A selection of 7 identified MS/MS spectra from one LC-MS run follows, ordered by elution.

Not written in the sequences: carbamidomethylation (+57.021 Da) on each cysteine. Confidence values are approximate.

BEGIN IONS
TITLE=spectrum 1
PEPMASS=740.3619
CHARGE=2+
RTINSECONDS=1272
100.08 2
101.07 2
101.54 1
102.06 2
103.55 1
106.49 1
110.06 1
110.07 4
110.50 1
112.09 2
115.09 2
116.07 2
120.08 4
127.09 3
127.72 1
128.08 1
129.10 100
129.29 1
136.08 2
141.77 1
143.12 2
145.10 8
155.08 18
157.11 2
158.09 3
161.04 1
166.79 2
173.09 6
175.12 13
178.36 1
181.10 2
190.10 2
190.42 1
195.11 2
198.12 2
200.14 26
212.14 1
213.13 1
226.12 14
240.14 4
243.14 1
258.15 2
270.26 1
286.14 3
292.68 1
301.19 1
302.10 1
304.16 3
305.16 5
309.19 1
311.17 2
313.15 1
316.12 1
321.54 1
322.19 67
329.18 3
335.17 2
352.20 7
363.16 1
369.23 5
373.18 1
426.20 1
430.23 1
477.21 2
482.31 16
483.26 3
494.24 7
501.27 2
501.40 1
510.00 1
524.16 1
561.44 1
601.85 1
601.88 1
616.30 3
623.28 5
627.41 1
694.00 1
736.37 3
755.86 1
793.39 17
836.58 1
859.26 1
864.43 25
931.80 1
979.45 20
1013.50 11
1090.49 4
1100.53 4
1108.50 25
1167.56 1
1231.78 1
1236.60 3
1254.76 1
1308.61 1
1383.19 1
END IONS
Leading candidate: ATAKEDAGLEGDFR, 0.99
Molecular formula: C62H98N18O24 | Explained intensity: 58% | Cleavages seen: 11 of 13
Identified fragments:
y1 175.12
y2 322.19
y4 494.24
y5 623.28
y6 736.37
y7 793.39
y8 864.43
y9 979.45
y10 1108.50
y11 1236.60
b2 173.09
b5 501.27
b6 616.30
y1-H2O 157.11
y1-NH3 158.09
y2-NH3 305.16
y4-NH3 477.21
y10-H2O 1090.49
b2-H2O 155.08
b3-H2O 226.12
b5-H2O 483.26
a2 145.10
AK internal 200.14
KE-H2O internal 240.14
LE internal 243.14
KE internal 258.15
TAK internal 301.19
EGD internal 302.10
AKE-H2O internal 311.17
EDA internal 316.12
AKE internal 329.18
TAKE internal 430.23
imm. E 102.06
imm. R-NH3 112.09
imm. F 120.08

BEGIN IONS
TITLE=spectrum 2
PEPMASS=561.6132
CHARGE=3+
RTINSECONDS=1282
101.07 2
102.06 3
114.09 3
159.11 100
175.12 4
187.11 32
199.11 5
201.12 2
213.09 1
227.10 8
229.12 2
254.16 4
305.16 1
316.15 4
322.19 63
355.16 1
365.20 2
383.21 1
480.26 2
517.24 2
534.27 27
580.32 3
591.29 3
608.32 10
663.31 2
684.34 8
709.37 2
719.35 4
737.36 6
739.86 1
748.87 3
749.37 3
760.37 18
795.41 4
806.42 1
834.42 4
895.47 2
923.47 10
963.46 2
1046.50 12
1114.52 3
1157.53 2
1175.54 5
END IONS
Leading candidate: SVEPRPEQPEPDFR, 0.99
Molecular formula: C73H111N21O25 | Explained intensity: 87% | Cleavages seen: 9 of 13
Identified fragments:
y1 175.12
y2 322.19
y4 534.27
y5 663.31
y6 760.37
y9 1114.52
y11++ 684.34
y12++ 748.87
b2 187.11
b3 316.15
b7 795.41
b8 923.47
y2-NH3 305.16
y4-NH3 517.24
y12-H2O++ 739.86
a2 159.11
a8 895.47
EP-CO internal 199.11
VE-CO internal 201.12
PD internal 213.09
EP internal 227.10
VE internal 229.12
PR internal 254.16
PEQ internal 355.16
EPR-H2O internal 365.20
EPR internal 383.21
EPRP internal 480.26
PRPEQ internal 608.32
imm. Q 101.07
imm. E 102.06
y12++ iso1 749.37

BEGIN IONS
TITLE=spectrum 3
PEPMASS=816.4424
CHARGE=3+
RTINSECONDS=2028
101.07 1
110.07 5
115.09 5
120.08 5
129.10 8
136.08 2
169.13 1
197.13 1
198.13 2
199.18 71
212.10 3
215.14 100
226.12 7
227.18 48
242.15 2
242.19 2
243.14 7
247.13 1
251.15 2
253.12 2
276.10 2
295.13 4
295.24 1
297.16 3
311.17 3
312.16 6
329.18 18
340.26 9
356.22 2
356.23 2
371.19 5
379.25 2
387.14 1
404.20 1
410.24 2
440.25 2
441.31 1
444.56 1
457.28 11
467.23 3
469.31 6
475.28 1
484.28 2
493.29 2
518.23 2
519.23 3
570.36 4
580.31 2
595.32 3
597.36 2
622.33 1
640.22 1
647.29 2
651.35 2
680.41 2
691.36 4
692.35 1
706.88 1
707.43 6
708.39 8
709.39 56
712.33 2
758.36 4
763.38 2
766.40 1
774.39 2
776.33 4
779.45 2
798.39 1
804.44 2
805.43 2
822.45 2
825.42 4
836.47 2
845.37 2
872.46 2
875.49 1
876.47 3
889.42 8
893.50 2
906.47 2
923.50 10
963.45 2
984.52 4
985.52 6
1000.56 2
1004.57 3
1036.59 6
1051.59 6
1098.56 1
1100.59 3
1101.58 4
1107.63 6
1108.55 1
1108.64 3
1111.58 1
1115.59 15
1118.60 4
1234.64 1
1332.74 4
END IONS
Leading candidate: LILEQM(ox)QKDPQALSEHLKNPV, 0.99
Molecular formula: C107H179N29O34S | Explained intensity: 67% | Cleavages seen: 16 of 20
Identified fragments:
y2 215.14
y3 329.18
y4 457.28
y5 570.36
y6 707.43
y7 836.47
y8 923.50
y9 1036.59
y10 1107.63
y12 1332.74
b2 227.18
b3 340.26
b4 469.31
b5 597.36
b7 872.46
b8 1000.56
b9 1115.59
y2-H2O 197.13
y3-H2O 311.17
y3-NH3 312.16
y4-NH3 440.25
y8-NH3 906.47
b6-CH4SO 680.41
b9-CH4SO 1051.59
b9-NH3 1098.56
a2 199.18
a4 441.31
PQ-CO internal 198.13
NP internal 212.10
PQ internal 226.12
LK internal 242.19
LE internal 243.14
HL internal 251.15
QM(ox) internal 276.10
PQA internal 297.16
LKN internal 356.23
LEQ internal 371.19
HLK internal 379.25
M(ox)QK internal 404.20
PQAL internal 410.24
LSEH internal 467.23
ILEQ internal 484.28
HLKN internal 493.29
LEQM(ox) internal 518.23
M(ox)QKD internal 519.23
imm. Q 101.07
imm. H 110.07

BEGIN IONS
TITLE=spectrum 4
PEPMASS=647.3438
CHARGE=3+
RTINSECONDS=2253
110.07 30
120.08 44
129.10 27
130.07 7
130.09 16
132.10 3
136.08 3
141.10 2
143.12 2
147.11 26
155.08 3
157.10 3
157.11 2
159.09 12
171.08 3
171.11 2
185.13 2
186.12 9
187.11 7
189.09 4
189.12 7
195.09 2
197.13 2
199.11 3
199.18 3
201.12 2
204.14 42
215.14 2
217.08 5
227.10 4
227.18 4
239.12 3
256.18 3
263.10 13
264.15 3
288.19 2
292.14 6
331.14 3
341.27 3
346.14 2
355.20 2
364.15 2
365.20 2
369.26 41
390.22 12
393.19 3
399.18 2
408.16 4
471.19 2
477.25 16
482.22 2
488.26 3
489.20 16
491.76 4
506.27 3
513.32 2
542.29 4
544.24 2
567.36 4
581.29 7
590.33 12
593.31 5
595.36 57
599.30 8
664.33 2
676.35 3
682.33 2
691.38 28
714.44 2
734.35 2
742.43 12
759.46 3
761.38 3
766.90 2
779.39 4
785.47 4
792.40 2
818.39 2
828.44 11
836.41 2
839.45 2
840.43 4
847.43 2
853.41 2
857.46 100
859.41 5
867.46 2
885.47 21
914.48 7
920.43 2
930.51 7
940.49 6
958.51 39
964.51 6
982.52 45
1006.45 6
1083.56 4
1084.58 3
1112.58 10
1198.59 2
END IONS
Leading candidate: RVLPEFDTPGHTLSWGK, 0.99
Molecular formula: C89H134N24O25 | Explained intensity: 86% | Cleavages seen: 14 of 16
Identified fragments:
y1 147.11
y2 204.14
y3 390.22
y4 477.25
y5 590.33
y6 691.38
y7 828.44
y8 885.47
y9 982.52
y9++ 491.76
y10 1083.56
y10++ 542.29
y11 1198.59
b2 256.18
b3 369.26
b5 595.36
b6 742.43
b7 857.46
b8 958.51
b10 1112.58
y1-H2O 129.10
y1-NH3 130.09
y2-H2O 186.12
y2-NH3 187.11
y8-H2O 867.46
y9-H2O 964.51
y12-H2O++ 664.33
b7-H2O 839.45
b7-NH3 840.43
b8-H2O 940.49
b14-H2O++ 766.90
a3 341.27
a5 567.36
a6 714.44
a8 930.51
a10 1084.58
PG internal 155.08
TP-CO internal 171.11
DT-CO internal 189.09
GH internal 195.09
TL-H2O internal 197.13
TP internal 199.11
LS internal 201.12
TL internal 215.14
DT internal 217.08
PE internal 227.10
HT internal 239.12
FD internal 263.10
PGH internal 292.14
SWG internal 331.14
FDT-H2O internal 346.14
FDT internal 364.15
TPGH internal 393.19
PEFD internal 489.20
PGHTL internal 506.27
PGHTLS internal 593.31
imm. H 110.07
imm. F 120.08
imm. W 159.09

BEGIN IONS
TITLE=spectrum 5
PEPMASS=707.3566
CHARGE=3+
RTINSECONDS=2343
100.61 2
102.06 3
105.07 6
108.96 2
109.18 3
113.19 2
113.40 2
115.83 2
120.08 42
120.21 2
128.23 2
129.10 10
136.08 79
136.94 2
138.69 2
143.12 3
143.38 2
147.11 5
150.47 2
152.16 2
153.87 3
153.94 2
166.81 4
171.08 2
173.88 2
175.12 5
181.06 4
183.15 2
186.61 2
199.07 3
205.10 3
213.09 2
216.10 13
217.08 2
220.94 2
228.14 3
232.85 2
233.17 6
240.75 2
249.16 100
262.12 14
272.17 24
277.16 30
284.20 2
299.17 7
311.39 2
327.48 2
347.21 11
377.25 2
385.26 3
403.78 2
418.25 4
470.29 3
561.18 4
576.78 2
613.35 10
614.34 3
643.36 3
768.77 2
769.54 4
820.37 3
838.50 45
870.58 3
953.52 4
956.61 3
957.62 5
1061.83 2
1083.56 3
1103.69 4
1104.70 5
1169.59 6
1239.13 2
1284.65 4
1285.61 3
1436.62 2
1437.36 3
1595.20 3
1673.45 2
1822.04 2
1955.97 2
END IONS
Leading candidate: YLFGGLANDSEDPKNNIPR, 0.90
Molecular formula: C93H142N26O31 | Explained intensity: 67% | Cleavages seen: 8 of 18
Identified fragments:
y1 175.12
y2 272.17
y3 385.26
y5 613.35
y7 838.50
y8 953.52
y10 1169.59
b2 277.16
y10-NH3++ 576.78
a2 249.16
SE-H2O internal 199.07
FG internal 205.10
DP internal 213.09
SE internal 217.08
NI internal 228.14
FGG internal 262.12
LAN internal 299.17
imm. E 102.06
imm. F 120.08
imm. Y 136.08

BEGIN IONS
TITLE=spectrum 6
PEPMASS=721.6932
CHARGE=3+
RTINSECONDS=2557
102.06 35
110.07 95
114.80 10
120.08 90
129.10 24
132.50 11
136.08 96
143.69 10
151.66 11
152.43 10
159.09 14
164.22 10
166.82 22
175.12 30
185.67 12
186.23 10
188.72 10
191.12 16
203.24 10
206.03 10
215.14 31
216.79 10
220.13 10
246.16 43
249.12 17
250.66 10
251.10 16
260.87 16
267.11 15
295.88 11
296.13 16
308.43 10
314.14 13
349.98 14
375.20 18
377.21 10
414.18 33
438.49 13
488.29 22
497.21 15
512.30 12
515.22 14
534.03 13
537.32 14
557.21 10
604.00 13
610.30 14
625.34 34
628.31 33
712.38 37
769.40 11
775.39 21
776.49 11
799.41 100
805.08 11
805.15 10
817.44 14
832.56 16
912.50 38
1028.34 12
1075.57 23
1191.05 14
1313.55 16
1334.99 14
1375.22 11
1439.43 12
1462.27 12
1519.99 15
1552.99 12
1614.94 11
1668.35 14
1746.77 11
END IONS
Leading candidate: FEHTIFPSEYLSSHLEAR, 0.99
Molecular formula: C99H143N25O30 | Explained intensity: 58% | Cleavages seen: 13 of 17
Identified fragments:
y1 175.12
y2 246.16
y3 375.20
y4 488.29
y5 625.34
y6 712.38
y7 799.41
y8 912.50
y9 1075.57
b3 414.18
b4 515.22
b5 628.31
b6 775.39
b4-H2O 497.21
b5-H2O 610.30
a2 249.12
TI internal 215.14
EH internal 267.11
imm. E 102.06
imm. H 110.07
imm. F 120.08
imm. Y 136.08

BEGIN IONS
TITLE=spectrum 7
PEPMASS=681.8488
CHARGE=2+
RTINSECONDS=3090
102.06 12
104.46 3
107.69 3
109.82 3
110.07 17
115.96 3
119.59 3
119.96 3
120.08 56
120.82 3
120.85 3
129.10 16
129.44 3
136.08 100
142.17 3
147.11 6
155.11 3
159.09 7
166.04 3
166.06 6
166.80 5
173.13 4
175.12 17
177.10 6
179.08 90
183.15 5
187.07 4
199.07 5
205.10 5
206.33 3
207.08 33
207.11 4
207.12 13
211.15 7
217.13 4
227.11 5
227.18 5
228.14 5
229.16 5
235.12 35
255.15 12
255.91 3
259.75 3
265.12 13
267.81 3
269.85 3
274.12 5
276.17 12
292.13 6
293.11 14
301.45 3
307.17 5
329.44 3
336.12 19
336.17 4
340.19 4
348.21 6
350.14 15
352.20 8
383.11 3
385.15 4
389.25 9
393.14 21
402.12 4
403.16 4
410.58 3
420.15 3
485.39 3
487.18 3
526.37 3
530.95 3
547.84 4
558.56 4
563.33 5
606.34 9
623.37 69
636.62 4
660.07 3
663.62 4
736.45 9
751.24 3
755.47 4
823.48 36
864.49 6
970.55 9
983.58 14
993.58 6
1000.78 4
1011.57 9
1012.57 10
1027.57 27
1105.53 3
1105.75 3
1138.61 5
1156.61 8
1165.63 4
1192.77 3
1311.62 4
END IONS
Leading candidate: (carb)-YEGFSLPHLTR, 0.99
Molecular formula: C62H91N17O18 | Explained intensity: 66% | Cleavages seen: 9 of 10
Identified fragments:
y1 175.12
y2 276.17
y3 389.25
y5 623.37
y6 736.45
y7 823.48
y8 970.55
y9 1027.57
y10 1156.61
b1 207.08
b2 336.12
b3 393.14
y5-NH3 606.34
y10-H2O 1138.61
a1 179.08
GF-CO internal 177.10
LP-CO internal 183.15
EG internal 187.07
GF internal 205.10
PH-CO internal 207.12
LP internal 211.15
PH internal 235.12
GFS-H2O internal 274.12
GFS internal 292.13
LPH internal 348.21
HLT internal 352.20
imm. E 102.06
imm. H 110.07
imm. F 120.08
imm. Y 136.08

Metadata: Sample: Homo sapiens. Ion dissociation was performed by HCD.